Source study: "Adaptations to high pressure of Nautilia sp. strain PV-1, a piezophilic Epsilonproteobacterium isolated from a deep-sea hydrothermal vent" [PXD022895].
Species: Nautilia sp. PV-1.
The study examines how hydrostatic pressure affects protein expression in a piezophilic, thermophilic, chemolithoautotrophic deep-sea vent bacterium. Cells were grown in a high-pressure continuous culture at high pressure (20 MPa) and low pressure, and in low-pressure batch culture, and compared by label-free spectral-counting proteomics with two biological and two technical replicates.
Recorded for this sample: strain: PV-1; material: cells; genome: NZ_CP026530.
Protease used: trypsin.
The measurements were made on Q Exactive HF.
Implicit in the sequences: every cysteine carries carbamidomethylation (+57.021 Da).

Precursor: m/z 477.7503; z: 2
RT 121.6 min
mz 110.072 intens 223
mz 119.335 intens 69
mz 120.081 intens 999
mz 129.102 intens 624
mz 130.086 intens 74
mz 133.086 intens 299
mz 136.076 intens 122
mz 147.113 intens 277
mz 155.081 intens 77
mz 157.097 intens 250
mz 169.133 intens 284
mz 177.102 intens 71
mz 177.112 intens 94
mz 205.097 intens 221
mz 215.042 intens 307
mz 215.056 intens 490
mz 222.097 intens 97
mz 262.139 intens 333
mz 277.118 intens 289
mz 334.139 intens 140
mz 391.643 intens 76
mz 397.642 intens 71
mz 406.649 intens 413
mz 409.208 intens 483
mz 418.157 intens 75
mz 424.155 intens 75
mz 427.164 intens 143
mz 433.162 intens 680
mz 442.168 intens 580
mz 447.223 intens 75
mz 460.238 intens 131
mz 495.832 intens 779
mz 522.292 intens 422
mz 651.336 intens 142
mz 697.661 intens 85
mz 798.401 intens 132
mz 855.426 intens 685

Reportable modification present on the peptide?
No modifications to list.

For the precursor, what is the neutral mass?
(m/z − 1.00728) × 2 = 953.486 Da.

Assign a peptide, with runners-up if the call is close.
VGFELFDK (99%)

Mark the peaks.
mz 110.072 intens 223 ?
mz 119.335 intens 69 ?
mz 120.081 intens 999 immonium F
mz 129.102 intens 624 a_2+
mz 130.086 intens 74 y_1-NH3+
mz 133.086 intens 299 ?
mz 136.076 intens 122 ?
mz 147.113 intens 277 y_1+
mz 155.081 intens 77 ?
mz 157.097 intens 250 b_2+
mz 169.133 intens 284 ?
mz 177.102 intens 71 internal GF-CO
mz 177.112 intens 94 ?
mz 205.097 intens 221 internal GF
mz 215.042 intens 307 ?
mz 215.056 intens 490 ?
mz 222.097 intens 97 ?
mz 262.139 intens 333 y_2+
mz 277.118 intens 289 internal FE
mz 334.139 intens 140 internal GFE
mz 391.643 intens 76 ?
mz 397.642 intens 71 ?
mz 406.649 intens 413 ?
mz 409.208 intens 483 y_3+
mz 418.157 intens 75 ?
mz 424.155 intens 75 ?
mz 427.164 intens 143 ?
mz 433.162 intens 680 ?
mz 442.168 intens 580 ?
mz 447.223 intens 75 internal GFEL
mz 460.238 intens 131 ?
mz 495.832 intens 779 ?
mz 522.292 intens 422 y_4+
mz 651.336 intens 142 y_5+
mz 697.661 intens 85 ?
mz 798.401 intens 132 y_6+
mz 855.426 intens 685 y_7+

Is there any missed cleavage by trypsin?
Zero missed sites.

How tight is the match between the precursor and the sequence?
Expected m/z 477.7502; deviation +0.2 ppm.

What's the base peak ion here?
Assignment for m/z 120.081: immonium F, i.e. the immonium ion of phenylalanine.

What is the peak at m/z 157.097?
At m/z 157.097 the ion is b_2+, which denotes the first 2 residues (VG), charge 1+.